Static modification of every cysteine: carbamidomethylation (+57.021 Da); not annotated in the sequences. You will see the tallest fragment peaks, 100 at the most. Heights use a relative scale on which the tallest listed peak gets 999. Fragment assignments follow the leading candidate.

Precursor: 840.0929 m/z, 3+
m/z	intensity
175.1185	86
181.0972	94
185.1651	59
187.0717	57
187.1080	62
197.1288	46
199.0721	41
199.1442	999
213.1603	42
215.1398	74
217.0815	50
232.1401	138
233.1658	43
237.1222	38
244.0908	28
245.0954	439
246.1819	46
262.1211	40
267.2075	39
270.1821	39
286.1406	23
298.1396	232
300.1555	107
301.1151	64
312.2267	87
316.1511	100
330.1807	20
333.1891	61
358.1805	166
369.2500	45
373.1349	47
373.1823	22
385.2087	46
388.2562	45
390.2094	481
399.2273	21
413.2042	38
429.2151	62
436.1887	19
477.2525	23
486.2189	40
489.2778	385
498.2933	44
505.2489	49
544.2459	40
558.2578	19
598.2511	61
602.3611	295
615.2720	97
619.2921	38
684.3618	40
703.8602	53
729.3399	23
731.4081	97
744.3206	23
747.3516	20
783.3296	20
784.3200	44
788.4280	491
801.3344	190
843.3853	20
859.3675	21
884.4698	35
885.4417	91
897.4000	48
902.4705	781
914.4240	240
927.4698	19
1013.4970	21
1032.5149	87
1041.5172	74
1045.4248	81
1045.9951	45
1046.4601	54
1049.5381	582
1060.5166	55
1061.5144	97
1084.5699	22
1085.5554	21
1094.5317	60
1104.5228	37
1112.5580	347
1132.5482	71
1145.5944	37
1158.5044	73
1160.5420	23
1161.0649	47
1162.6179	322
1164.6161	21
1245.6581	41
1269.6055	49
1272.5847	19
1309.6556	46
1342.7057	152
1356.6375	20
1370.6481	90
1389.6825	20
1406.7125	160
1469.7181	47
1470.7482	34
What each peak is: 175.1185 y1 +R; 232.1401 y2 +G; 333.1891 y3 +T; 390.2094 y4 +G; 489.2778 y5 +V; 602.3611 y6 +I; 731.4081 y7 +E; 788.4280 y8 +G; 902.4705 y9 +N; 1049.5381 y10 +F; 1162.6179 y11 +L; 1309.6556 y12 +M[+15.9949]; 1406.7125 y13 +P; 703.8602 y13++; 199.1442 b2 +VV; 312.2267 b3 +I; 369.2500 b4 +G; 498.2933 b5 +E; 684.3618 b7 +GE; 927.4698 b9 +KD; 1041.5172 b10 +N; 1112.5580 b11 +A; 1356.6375 b13 +PM[+15.9949]; 1469.7181 b14 +L; 373.1823 y4-NH3; 884.4698 y9-H2O; 885.4417 y9-NH3; 1032.5149 y10-NH3; 1145.5944 y11-NH3; 1245.6581 y12-CH4SO; 1342.7057 y13-CH4SO; 1389.6825 y13-NH3; 1094.5317 b11-H2O; 1084.5699 a11; 185.1651 internal-VI-CO; 187.0717 internal-GE; 213.1603 internal-VI; 244.0908 internal-GEG; 245.0954 internal-PM[+15.9949]; 262.1211 internal-FN; 270.1821 internal-VIG; 300.1555 internal-IGE; 301.1151 internal-DNA; 358.1805 internal-PM[+15.9949]L; 373.1349 internal-GEGE; 429.2151 internal-APM[+15.9949]L; 505.2489 internal-PM[+15.9949]LF; 619.2921 internal-PM[+15.9949]LFN
Interpretation: VVIGEGEKDNAPM[+15.9949]LFNGEIVGTGR 99%
Mods: oxidation on M13; Molecular formula: C108H176N30O37S; Theoretical neutral mass: 2517.2533 Da; Mass error: +1.4 ppm; Bond coverage: 20 of 23; Stretches of unproven order: G6-E7, K8-D9
Further peaks fit a co-eluting peptide: VSEITYGNWVTHASQVEDDAAVK [z=3] - 187.1080 b2; 246.1819 y2; 316.1511 b3; 388.2562 y4; 747.3516 y7; 1061.5144 y10; 1132.5482 y11; 1269.6055 y12; 1370.6481 y13

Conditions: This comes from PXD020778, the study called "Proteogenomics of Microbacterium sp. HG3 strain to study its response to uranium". The material is from Microbacterium sp. Recorded for this sample: strain: HG3. Protein digestion was performed with trypsin. The data come from Q Exactive HF.